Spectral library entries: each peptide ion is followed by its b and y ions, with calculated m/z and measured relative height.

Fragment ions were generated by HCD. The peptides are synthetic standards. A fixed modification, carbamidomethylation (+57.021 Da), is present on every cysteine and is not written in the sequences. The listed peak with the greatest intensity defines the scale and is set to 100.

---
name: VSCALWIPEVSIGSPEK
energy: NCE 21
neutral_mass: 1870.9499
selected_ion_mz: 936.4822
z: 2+
peaks:
  - {mz: 1042.542, relInt: 100, label: "y10+"}
  - {mz: 830.423, relInt: 47, label: "b7+"}
  - {mz: 1155.626, relInt: 34, label: "y11+"}
  - {mz: 1341.705, relInt: 31, label: "y12+"}
  - {mz: 717.339, relInt: 27, label: "b6+"}
  - {mz: 927.476, relInt: 25, label: "b8+"}
  - {mz: 531.260, relInt: 23, label: "b5+"}
  - {mz: 418.175, relInt: 7, label: "b4+"}
  - {mz: 1454.789, relInt: 6, label: "y13+"}
  - {mz: 517.262, relInt: 4, label: "y5+"}
  - {mz: 373.208, relInt: 3, label: "y3+"}
  - {mz: 147.113, relInt: 2, label: "y1+"}
  - {mz: 816.446, relInt: 2, label: "y8+"}

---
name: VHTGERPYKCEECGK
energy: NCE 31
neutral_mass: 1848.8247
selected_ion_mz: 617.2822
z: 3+
peaks:
  - {mz: 807.356, relInt: 100, label: "y13++"}
  - {mz: 237.135, relInt: 45, label: "b2+"}
  - {mz: 756.832, relInt: 20, label: "y12++"}
  - {mz: 338.182, relInt: 6, label: "b3+"}
  - {mz: 364.165, relInt: 5, label: "y3+"}
  - {mz: 875.885, relInt: 4, label: "y14++"}
  - {mz: 204.134, relInt: 3, label: "y2+"}
  - {mz: 493.208, relInt: 2, label: "y4+"}
  - {mz: 663.800, relInt: 2, label: "y10++"}
  - {mz: 782.281, relInt: 2, label: "y6+"}
  - {mz: 147.113, relInt: 2, label: "y1+"}
  - {mz: 1170.492, relInt: 1, label: "y9+"}
  - {mz: 852.367, relInt: 1, label: "b14++"}
  - {mz: 622.250, relInt: 1, label: "y5+"}
  - {mz: 585.750, relInt: 1, label: "y9++"}
  - {mz: 823.856, relInt: 1, label: "b13++"}
  - {mz: 728.321, relInt: 1, label: "y11++"}
  - {mz: 340.677, relInt: 1, label: "b6++"}
  - {mz: 910.376, relInt: 1, label: "y7+"}

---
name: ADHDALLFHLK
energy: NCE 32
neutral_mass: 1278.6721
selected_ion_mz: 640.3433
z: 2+
peaks:
  - {mz: 547.311, relInt: 100, label: "y9++"}
  - {mz: 883.431, relInt: 63, label: "b8+"}
  - {mz: 956.556, relInt: 63, label: "y8+"}
  - {mz: 510.749, relInt: 58, label: "b9++"}
  - {mz: 439.157, relInt: 46, label: "b4+"}
  - {mz: 260.197, relInt: 46, label: "y2+"}
  - {mz: 736.362, relInt: 45, label: "b7+"}
  - {mz: 841.529, relInt: 44, label: "y7+"}
  - {mz: 324.130, relInt: 43, label: "b3+"}
  - {mz: 623.278, relInt: 38, label: "b6+"}
  - {mz: 397.256, relInt: 38, label: "y3+"}
  - {mz: 510.194, relInt: 36, label: "b5+"}
  - {mz: 544.324, relInt: 27, label: "y4+"}
  - {mz: 770.492, relInt: 25, label: "y6+"}
  - {mz: 657.408, relInt: 24, label: "y5+"}
  - {mz: 604.825, relInt: 19, label: "y10++"}
  - {mz: 147.113, relInt: 19, label: "y1+"}
  - {mz: 1020.490, relInt: 13, label: "b9+"}
  - {mz: 567.291, relInt: 11, label: "b10++"}
  - {mz: 187.071, relInt: 4, label: "b2+"}
  - {mz: 1133.574, relInt: 4, label: "b10+"}
  - {mz: 1093.615, relInt: 4, label: "y9+"}
  - {mz: 442.219, relInt: 1, label: "b8++"}

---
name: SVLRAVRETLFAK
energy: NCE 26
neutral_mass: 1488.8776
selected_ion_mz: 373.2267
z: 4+
peaks:
  - {mz: 435.266, relInt: 100, label: "y11+++"}
  - {mz: 468.289, relInt: 23, label: "y12+++"}
  - {mz: 147.113, relInt: 16, label: "y1+"}
  - {mz: 579.350, relInt: 15, label: "y5+"}
  - {mz: 506.799, relInt: 5, label: "b9++"}
  - {mz: 187.108, relInt: 5, label: "b2+"}
  - {mz: 218.150, relInt: 5, label: "y2+"}
  - {mz: 365.218, relInt: 4, label: "y3+"}
  - {mz: 183.113, relInt: 3, label: "y3++"}
  - {mz: 563.341, relInt: 3, label: "b10++"}
  - {mz: 397.572, relInt: 2, label: "y10+++"}
  - {mz: 636.875, relInt: 2, label: "b11++"}
  - {mz: 478.302, relInt: 1, label: "y4+"}
  - {mz: 456.293, relInt: 1, label: "b4+"}

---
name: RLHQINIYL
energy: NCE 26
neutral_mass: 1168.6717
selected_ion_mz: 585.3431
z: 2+
peaks:
  - {mz: 438.264, relInt: 100, label: "b7++"}
  - {mz: 381.722, relInt: 83, label: "b6++"}
  - {mz: 875.521, relInt: 50, label: "b7+"}
  - {mz: 295.165, relInt: 29, label: "y2+"}
  - {mz: 762.437, relInt: 25, label: "b6+"}
  - {mz: 519.796, relInt: 23, label: "b8++"}
  - {mz: 648.394, relInt: 13, label: "b5+"}
  - {mz: 763.435, relInt: 6, label: "y6+"}
  - {mz: 324.701, relInt: 5, label: "b5++"}
  - {mz: 535.310, relInt: 5, label: "b4+"}
  - {mz: 132.102, relInt: 4, label: "y1+"}
  - {mz: 407.251, relInt: 4, label: "b3+"}
  - {mz: 1038.584, relInt: 4, label: "b8+"}
  - {mz: 408.249, relInt: 3, label: "y3+"}
  - {mz: 522.292, relInt: 2, label: "y4+"}

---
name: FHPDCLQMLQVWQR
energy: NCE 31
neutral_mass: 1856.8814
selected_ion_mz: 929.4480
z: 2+
peaks:
  - {mz: 285.135, relInt: 100, label: "b2+"}
  - {mz: 1573.761, relInt: 88, label: "y12+"}
  - {mz: 787.384, relInt: 30, label: "y12++"}
  - {mz: 1088.567, relInt: 14, label: "y8+"}
  - {mz: 960.508, relInt: 13, label: "y7+"}
  - {mz: 855.914, relInt: 10, label: "y13++"}
  - {mz: 489.257, relInt: 10, label: "y3+"}
  - {mz: 716.384, relInt: 9, label: "y5+"}
  - {mz: 1361.682, relInt: 9, label: "y10+"}
  - {mz: 829.468, relInt: 7, label: "y6+"}
  - {mz: 588.325, relInt: 7, label: "y4+"}
  - {mz: 1201.651, relInt: 6, label: "y9+"}
  - {mz: 1476.709, relInt: 5, label: "y11+"}
  - {mz: 175.119, relInt: 5, label: "y1+"}
  - {mz: 303.178, relInt: 4, label: "y2+"}
  - {mz: 1029.428, relInt: 3, label: "b8+"}
  - {mz: 1142.512, relInt: 2, label: "b9+"}
  - {mz: 770.329, relInt: 2, label: "b6+"}
  - {mz: 497.214, relInt: 2, label: "b4+"}
  - {mz: 1270.571, relInt: 1, label: "b10+"}
  - {mz: 382.187, relInt: 1, label: "b3+"}
  - {mz: 898.388, relInt: 1, label: "b7+"}

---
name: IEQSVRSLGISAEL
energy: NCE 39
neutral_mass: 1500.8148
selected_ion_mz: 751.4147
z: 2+
peaks:
  - {mz: 243.134, relInt: 100, label: "b2+"}
  - {mz: 970.532, relInt: 42, label: "b9+"}
  - {mz: 132.102, relInt: 20, label: "y1+"}
  - {mz: 713.394, relInt: 11, label: "b6+"}
  - {mz: 800.426, relInt: 10, label: "b7+"}
  - {mz: 1083.616, relInt: 10, label: "b10+"}
  - {mz: 1170.648, relInt: 8, label: "b11+"}
  - {mz: 1131.637, relInt: 7, label: "y11+"}
  - {mz: 261.145, relInt: 7, label: "y2+"}
  - {mz: 913.510, relInt: 7, label: "b8+"}
  - {mz: 371.193, relInt: 7, label: "b3+"}
  - {mz: 1241.685, relInt: 7, label: "b12+"}
  - {mz: 1259.695, relInt: 6, label: "y12+"}
  - {mz: 945.536, relInt: 5, label: "y9+"}
  - {mz: 458.225, relInt: 4, label: "b4+"}
  - {mz: 1370.727, relInt: 4, label: "b13+"}
  - {mz: 1044.605, relInt: 3, label: "y10+"}
  - {mz: 1388.738, relInt: 3, label: "y13+"}
  - {mz: 485.769, relInt: 2, label: "b9++"}
  - {mz: 400.717, relInt: 2, label: "b7++"}
  - {mz: 332.182, relInt: 2, label: "y3+"}
  - {mz: 589.319, relInt: 1, label: "y6+"}
  - {mz: 557.293, relInt: 1, label: "b5+"}
  - {mz: 419.214, relInt: 1, label: "y4+"}
  - {mz: 585.828, relInt: 1, label: "b11++"}
  - {mz: 457.259, relInt: 1, label: "b8++"}

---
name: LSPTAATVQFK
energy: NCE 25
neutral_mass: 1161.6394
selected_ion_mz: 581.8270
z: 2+
peaks:
  - {mz: 481.769, relInt: 100, label: "y9++"}
  - {mz: 962.531, relInt: 9, label: "y9+"}
  - {mz: 764.430, relInt: 7, label: "y7+"}
  - {mz: 693.393, relInt: 5, label: "y6+"}
  - {mz: 525.285, relInt: 4, label: "y10++"}
  - {mz: 865.478, relInt: 4, label: "y8+"}
  - {mz: 201.123, relInt: 4, label: "b2+"}
  - {mz: 622.356, relInt: 3, label: "y5+"}
  - {mz: 1049.563, relInt: 1, label: "y10+"}
  - {mz: 521.308, relInt: 1, label: "y4+"}
  - {mz: 294.181, relInt: 1, label: "y2+"}
  - {mz: 422.240, relInt: 1, label: "y3+"}
  - {mz: 470.261, relInt: 1, label: "b5+"}
  - {mz: 541.298, relInt: 1, label: "b6+"}
  - {mz: 433.243, relInt: 1, label: "y8++"}
  - {mz: 147.113, relInt: 1, label: "y1+"}
  - {mz: 399.224, relInt: 1, label: "b4+"}

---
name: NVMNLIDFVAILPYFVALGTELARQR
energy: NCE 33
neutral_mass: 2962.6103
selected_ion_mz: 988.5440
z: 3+
peaks:
  - {mz: 959.549, relInt: 100, label: "y17++"}
  - {mz: 1140.131, relInt: 99, label: "y20++"}
  - {mz: 1196.673, relInt: 61, label: "y21++"}
  - {mz: 1082.618, relInt: 57, label: "y19++"}
  - {mz: 1009.083, relInt: 52, label: "y18++"}
  - {mz: 924.031, relInt: 39, label: "y16++"}
  - {mz: 867.489, relInt: 33, label: "y15++"}
  - {mz: 214.119, relInt: 32, label: "b2+"}
  - {mz: 572.286, relInt: 32, label: "b5+"}
  - {mz: 175.119, relInt: 27, label: "y1+"}
  - {mz: 810.946, relInt: 23, label: "y14++"}
  - {mz: 345.159, relInt: 21, label: "b3+"}
  - {mz: 459.202, relInt: 17, label: "b4+"}

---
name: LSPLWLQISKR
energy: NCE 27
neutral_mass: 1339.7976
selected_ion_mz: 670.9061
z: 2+
peaks:
  - {mz: 570.848, relInt: 100, label: "y9++"}
  - {mz: 614.364, relInt: 15, label: "y10++"}
  - {mz: 930.552, relInt: 14, label: "y7+"}
  - {mz: 744.473, relInt: 12, label: "y6+"}
  - {mz: 631.389, relInt: 7, label: "y5+"}
  - {mz: 1140.689, relInt: 7, label: "y9+"}
  - {mz: 465.780, relInt: 4, label: "y7++"}
  - {mz: 597.340, relInt: 3, label: "b5+"}
  - {mz: 201.123, relInt: 3, label: "b2+"}
  - {mz: 390.246, relInt: 3, label: "y3+"}
  - {mz: 175.119, relInt: 3, label: "y1+"}
  - {mz: 411.260, relInt: 3, label: "b4+"}
  - {mz: 1043.636, relInt: 3, label: "y8+"}
  - {mz: 503.330, relInt: 3, label: "y4+"}
  - {mz: 298.176, relInt: 2, label: "b3+"}
  - {mz: 710.424, relInt: 2, label: "b6+"}
  - {mz: 522.322, relInt: 1, label: "y8++"}
  - {mz: 838.482, relInt: 1, label: "b7+"}
  - {mz: 303.214, relInt: 1, label: "y2+"}
  - {mz: 951.566, relInt: 1, label: "b8+"}
  - {mz: 1227.721, relInt: 1, label: "y10+"}

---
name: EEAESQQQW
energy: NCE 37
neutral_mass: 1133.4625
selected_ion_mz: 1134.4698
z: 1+
peaks:
  - {mz: 259.092, relInt: 100, label: "b2+"}
  - {mz: 205.097, relInt: 75, label: "y1+"}
  - {mz: 330.130, relInt: 70, label: "b3+"}
  - {mz: 459.172, relInt: 29, label: "b4+"}
  - {mz: 333.156, relInt: 13, label: "y2+"}
  - {mz: 546.204, relInt: 8, label: "b5+"}
  - {mz: 674.263, relInt: 5, label: "b6+"}

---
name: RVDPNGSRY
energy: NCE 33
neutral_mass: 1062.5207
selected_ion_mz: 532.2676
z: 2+
peaks:
  - {mz: 371.204, relInt: 100, label: "b3+"}
  - {mz: 693.331, relInt: 96, label: "y6+"}
  - {mz: 441.731, relInt: 10, label: "b8++"}
  - {mz: 726.353, relInt: 4, label: "b7+"}
  - {mz: 182.081, relInt: 4, label: "y1+"}
  - {mz: 808.358, relInt: 4, label: "y7+"}
  - {mz: 639.321, relInt: 3, label: "b6+"}
  - {mz: 582.299, relInt: 3, label: "b5+"}
  - {mz: 907.427, relInt: 3, label: "y8+"}
  - {mz: 256.177, relInt: 2, label: "b2+"}
  - {mz: 482.236, relInt: 1, label: "y4+"}
  - {mz: 468.257, relInt: 1, label: "b4+"}
  - {mz: 596.279, relInt: 1, label: "y5+"}
  - {mz: 320.164, relInt: 1, label: "b6++"}
  - {mz: 338.182, relInt: 1, label: "y2+"}
  - {mz: 347.169, relInt: 1, label: "y6++"}
  - {mz: 425.214, relInt: 1, label: "y3+"}
  - {mz: 291.653, relInt: 1, label: "b5++"}